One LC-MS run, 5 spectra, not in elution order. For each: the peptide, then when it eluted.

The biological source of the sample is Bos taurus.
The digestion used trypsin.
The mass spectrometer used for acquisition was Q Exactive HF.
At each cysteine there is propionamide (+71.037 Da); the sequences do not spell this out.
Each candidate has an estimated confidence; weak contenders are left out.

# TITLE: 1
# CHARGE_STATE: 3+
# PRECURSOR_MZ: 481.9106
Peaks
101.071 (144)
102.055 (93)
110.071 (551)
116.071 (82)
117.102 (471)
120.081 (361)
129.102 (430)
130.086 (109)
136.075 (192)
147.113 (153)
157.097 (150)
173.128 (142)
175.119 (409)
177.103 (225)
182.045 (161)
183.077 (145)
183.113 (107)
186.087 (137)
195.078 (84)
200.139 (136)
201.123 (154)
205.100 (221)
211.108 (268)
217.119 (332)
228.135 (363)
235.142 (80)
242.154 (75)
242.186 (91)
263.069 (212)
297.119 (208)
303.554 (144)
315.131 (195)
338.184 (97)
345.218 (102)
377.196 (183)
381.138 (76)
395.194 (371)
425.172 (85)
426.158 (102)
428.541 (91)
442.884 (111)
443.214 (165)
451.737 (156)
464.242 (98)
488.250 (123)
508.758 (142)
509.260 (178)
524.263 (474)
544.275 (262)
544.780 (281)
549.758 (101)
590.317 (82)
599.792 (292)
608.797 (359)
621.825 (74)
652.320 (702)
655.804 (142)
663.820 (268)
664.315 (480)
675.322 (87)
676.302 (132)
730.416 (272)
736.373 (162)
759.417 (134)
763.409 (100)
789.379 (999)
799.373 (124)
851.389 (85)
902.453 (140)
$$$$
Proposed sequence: VQEANIHQFMAR
Posterior probability: 99%
Explained peaks:
101.071	Imm-Q
102.055	Imm-E
110.071	Imm-H
120.081	Imm-F
175.119	y1
186.087	AN internal
200.139	a2
211.108	b2-17
228.135	b2
297.119	EAN-18 internal
315.131	EAN internal
377.196	y3
395.194	y6^2
451.737	y7^2
508.758	y8^2
509.260	y8^2 iso1
524.263	y4
544.275	y9^2
544.780	y9^2 iso1
599.792	b10^2
608.797	y10^2
652.320	y5
663.820	y11-18^2
664.315	y11-17^2
789.379	y6
902.453	y7
RT (min): 37.2

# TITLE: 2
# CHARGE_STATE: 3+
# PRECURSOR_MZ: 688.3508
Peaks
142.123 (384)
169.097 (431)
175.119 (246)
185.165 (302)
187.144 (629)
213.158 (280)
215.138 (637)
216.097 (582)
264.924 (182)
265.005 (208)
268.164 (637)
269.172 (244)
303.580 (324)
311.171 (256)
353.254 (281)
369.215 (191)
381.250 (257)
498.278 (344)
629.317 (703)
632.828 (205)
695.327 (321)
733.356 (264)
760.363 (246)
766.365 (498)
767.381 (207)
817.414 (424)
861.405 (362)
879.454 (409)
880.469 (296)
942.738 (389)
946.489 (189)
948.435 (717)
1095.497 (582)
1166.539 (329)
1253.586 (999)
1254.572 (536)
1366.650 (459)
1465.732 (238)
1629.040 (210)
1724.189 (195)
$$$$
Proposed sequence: LTNTPAVISAFSTMMSVHR
Posterior probability: 99%
Explained peaks:
169.097	PA internal
175.119	y1
185.165	VI-28 internal
187.144	a2
213.158	VI internal
215.138	b2
216.097	TN internal
268.164	PAV internal
311.171	b3-18
369.215	TPAV internal
381.250	PAVI internal
498.278	y4
629.317	y5
733.356	y13^2
760.363	y6
817.414	y15^2
861.405	y7
880.469	b9-17
948.435	y8
1095.497	y9
1166.539	y10
1253.586	y11
1366.650	y12
1465.732	y13
RT (min): 76.4

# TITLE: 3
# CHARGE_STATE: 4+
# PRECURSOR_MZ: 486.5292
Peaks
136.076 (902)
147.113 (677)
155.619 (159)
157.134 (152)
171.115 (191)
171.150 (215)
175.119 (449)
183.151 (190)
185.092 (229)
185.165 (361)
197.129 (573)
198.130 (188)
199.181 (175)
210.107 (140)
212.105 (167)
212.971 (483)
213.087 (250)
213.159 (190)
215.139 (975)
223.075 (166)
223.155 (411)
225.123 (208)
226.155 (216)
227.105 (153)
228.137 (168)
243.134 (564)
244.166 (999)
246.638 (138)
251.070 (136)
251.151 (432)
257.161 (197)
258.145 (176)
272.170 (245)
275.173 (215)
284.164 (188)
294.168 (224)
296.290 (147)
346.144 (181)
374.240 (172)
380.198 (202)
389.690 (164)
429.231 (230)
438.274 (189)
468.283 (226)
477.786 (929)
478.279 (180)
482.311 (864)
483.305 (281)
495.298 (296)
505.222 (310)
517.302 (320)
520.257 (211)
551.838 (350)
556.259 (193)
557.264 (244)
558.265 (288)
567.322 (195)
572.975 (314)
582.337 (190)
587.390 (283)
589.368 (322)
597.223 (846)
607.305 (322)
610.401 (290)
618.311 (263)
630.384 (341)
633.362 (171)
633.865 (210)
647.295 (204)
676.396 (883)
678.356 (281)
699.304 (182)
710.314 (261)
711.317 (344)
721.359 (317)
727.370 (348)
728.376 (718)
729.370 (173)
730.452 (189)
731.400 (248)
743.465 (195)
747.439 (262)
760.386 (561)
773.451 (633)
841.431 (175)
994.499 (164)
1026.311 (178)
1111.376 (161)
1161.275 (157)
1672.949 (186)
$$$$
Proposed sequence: ILHGEQYLELHKPIPR
Posterior probability: 99%
Explained peaks:
136.076	Imm-Y
175.119	y1
199.181	a2
272.170	y2
374.240	y6^2
482.311	y4
495.298	y8^2
551.838	y9^2
572.975	y14^3
610.401	y5
633.362	y10^2
633.865	y10^2 iso1
678.356	b6
731.400	b12^2
841.431	b7
RT (min): 40.6

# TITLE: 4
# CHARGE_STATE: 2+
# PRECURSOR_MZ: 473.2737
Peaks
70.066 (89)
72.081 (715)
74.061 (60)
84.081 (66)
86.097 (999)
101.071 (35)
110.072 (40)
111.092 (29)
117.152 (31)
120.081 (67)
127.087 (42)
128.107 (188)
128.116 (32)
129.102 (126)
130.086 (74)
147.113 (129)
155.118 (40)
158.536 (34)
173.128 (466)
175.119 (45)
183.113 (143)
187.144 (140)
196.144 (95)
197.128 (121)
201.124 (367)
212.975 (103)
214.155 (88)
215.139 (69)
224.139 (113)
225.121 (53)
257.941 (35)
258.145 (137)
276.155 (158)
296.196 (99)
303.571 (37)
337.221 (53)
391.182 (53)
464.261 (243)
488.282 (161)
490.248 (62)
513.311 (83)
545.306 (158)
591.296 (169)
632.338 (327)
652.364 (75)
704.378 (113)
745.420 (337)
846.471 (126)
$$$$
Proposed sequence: VTLSGPPFK
Posterior probability: 99%
Explained peaks:
70.066	Imm-P
72.081	Imm-V
74.061	Imm-T
84.081	Imm-K-17
86.097	Imm-L/I
120.081	Imm-F
129.102	y1-18
130.086	y1-17
147.113	y1
173.128	a2
183.113	b2-18
187.144	TL-28 internal
197.128	TL-18 internal
201.124	b2
215.139	TL internal
258.145	LSG internal
296.196	b3-18
464.261	parent-18^2
488.282	y4
545.306	y5
632.338	y6
652.364	b7
745.420	y7
846.471	y8
RT (min): 43.9

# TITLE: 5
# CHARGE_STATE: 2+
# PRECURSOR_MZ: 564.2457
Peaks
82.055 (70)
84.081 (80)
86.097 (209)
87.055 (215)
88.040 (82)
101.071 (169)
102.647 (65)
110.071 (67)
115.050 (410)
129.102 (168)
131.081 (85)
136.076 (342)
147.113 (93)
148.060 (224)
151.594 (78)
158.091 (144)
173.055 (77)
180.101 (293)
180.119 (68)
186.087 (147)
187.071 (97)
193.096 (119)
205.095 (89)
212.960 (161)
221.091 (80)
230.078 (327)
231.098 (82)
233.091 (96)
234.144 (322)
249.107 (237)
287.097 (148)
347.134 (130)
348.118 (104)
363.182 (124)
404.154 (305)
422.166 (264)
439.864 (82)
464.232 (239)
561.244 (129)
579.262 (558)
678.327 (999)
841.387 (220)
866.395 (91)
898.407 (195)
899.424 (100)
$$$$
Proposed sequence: GGDGYVDTESK
Posterior probability: 99%
Explained peaks:
84.081	Imm-K-17
87.055	a2
88.040	Imm-D
115.050	b2
129.102	y1-18
136.076	Imm-Y
147.113	y1
173.055	GD internal
193.096	GY-28 internal
221.091	GY internal
230.078	b3
231.098	TE internal
234.144	y2
287.097	b4
363.182	y3
464.232	y4
561.244	y5-18
579.262	y5
678.327	y6
841.387	y7
898.407	y8
RT (min): 18.1